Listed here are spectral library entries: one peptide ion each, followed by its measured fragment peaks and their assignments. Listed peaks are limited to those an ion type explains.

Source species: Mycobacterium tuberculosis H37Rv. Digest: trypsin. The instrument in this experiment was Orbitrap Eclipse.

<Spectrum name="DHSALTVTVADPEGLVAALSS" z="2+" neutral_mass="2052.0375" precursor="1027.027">
<peaks>
<peak mz="110.071" int="12.8" assignment="Imm-H"/>
<peak mz="193.082" int="22.0" assignment="y2"/>
<peak mz="253.093" int="27.6" assignment="b2"/>
<peak mz="272.162" int="17.4" assignment="SAL internal"/>
<peak mz="284.125" int="54.1" assignment="ADP internal"/>
<peak mz="284.196" int="48.8" assignment="LVA internal"/>
<peak mz="343.198" int="20.4" assignment="AALS internal"/>
<peak mz="397.210" int="35.1" assignment="PEGL internal"/>
<peak mz="496.276" int="22.6" assignment="PEGLV internal"/>
<peak mz="524.248" int="47.4" assignment="b5"/>
<peak mz="567.310" int="20.5" assignment="PEGLVA internal"/>
<peak mz="607.278" int="31.6" assignment="b6-H2O"/>
<peak mz="697.335" int="45.4" assignment="b14 2+"/>
<peak mz="697.839" int="55.3" assignment="b14 2+ isotope"/>
<peak mz="706.356" int="65.2" assignment="b7-H2O"/>
<peak mz="724.362" int="48.7" assignment="b7"/>
<peak mz="744.877" int="28.7" assignment="b15-H2O 2+"/>
<peak mz="745.375" int="36.7" assignment="b15-H2O 2+ isotope"/>
<peak mz="753.878" int="28.8" assignment="b15 2+"/>
<peak mz="754.379" int="46.8" assignment="b15 2+ isotope"/>
<peak mz="807.406" int="46.6" assignment="b8-H2O"/>
<peak mz="825.419" int="27.7" assignment="b8"/>
<peak mz="906.463" int="56.1" assignment="b9-H2O"/>
<peak mz="924.478" int="35.2" assignment="b9"/>
<peak mz="925.493" int="21.0" assignment="y10-H2O"/>
<peak mz="995.521" int="34.5" assignment="b10"/>
<peak mz="1110.541" int="100.0" assignment="b11"/>
</peaks>
</Spectrum>
How sure: firm

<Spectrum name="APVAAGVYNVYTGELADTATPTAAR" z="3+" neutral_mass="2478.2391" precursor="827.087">
<peaks>
<peak mz="136.076" int="33.0" assignment="Imm-Y"/>
<peak mz="159.076" int="10.0" assignment="TG internal"/>
<peak mz="169.097" int="9.8" assignment="b2"/>
<peak mz="169.134" int="8.7" assignment="PV-CO internal"/>
<peak mz="175.119" int="20.5" assignment="y1"/>
<peak mz="187.071" int="14.3" assignment="GE internal"/>
<peak mz="197.129" int="9.7" assignment="PV internal"/>
<peak mz="217.082" int="7.8" assignment="DT internal"/>
<peak mz="246.157" int="13.1" assignment="y2"/>
<peak mz="265.118" int="7.2" assignment="YT internal"/>
<peak mz="268.166" int="14.7" assignment="b3"/>
<peak mz="288.120" int="24.0" assignment="TGE internal"/>
<peak mz="300.157" int="19.2" assignment="GEL internal"/>
<peak mz="339.203" int="16.5" assignment="b4"/>
<peak mz="382.248" int="6.9" assignment="a5"/>
<peak mz="410.240" int="12.7" assignment="b5"/>
<peak mz="451.184" int="8.3" assignment="YTGE internal"/>
<peak mz="498.269" int="13.7" assignment="y5-NH3"/>
<peak mz="515.296" int="78.3" assignment="y5"/>
<peak mz="566.331" int="23.8" assignment="b7"/>
<peak mz="616.343" int="72.3" assignment="y6"/>
<peak mz="687.379" int="57.8" assignment="y7"/>
<peak mz="687.842" int="9.3" assignment="y14 2+"/>
<peak mz="729.395" int="11.8" assignment="b8"/>
<peak mz="770.413" int="9.7" assignment="y8-H2O"/>
<peak mz="788.427" int="52.0" assignment="y8"/>
<peak mz="843.434" int="30.2" assignment="b9"/>
<peak mz="885.436" int="24.5" assignment="y9-H2O"/>
<peak mz="903.454" int="100.0" assignment="y9"/>
<peak mz="925.482" int="8.5" assignment="b10-NH3"/>
<peak mz="942.503" int="60.0" assignment="b10"/>
<peak mz="948.465" int="8.6" assignment="y18-H2O 2+"/>
<peak mz="956.480" int="26.5" assignment="y10-H2O"/>
<peak mz="974.492" int="87.7" assignment="y10"/>
<peak mz="1069.559" int="8.9" assignment="y11-H2O"/>
<peak mz="1087.578" int="25.0" assignment="y11"/>
<peak mz="1105.565" int="18.3" assignment="b11"/>
<peak mz="1255.619" int="8.3" assignment="y13-H2O"/>
<peak mz="1273.642" int="15.7" assignment="y13"/>
<peak mz="1374.679" int="9.4" assignment="y14"/>
<peak mz="1375.688" int="11.3" assignment="y14 isotope"/>
<peak mz="1392.668" int="17.7" assignment="b14"/>
</peaks>
</Spectrum>
How sure: firm